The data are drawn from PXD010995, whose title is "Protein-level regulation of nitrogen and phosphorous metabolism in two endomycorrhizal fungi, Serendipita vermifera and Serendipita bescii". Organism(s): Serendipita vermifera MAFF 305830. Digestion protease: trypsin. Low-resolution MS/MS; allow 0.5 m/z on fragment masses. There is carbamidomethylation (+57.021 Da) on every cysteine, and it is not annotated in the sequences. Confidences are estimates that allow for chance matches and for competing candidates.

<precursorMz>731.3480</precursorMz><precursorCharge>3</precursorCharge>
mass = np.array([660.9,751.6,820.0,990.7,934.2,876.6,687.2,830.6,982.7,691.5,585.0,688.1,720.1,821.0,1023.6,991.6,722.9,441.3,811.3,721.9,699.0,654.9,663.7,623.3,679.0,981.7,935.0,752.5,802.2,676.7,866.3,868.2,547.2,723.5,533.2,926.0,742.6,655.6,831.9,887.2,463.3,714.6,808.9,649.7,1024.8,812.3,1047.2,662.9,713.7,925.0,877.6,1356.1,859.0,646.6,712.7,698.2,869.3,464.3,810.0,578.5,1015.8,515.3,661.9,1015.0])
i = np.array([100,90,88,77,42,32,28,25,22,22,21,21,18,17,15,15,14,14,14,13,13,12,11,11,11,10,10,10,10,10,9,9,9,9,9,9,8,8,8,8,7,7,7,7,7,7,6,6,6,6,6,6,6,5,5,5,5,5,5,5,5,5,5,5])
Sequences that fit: unassigned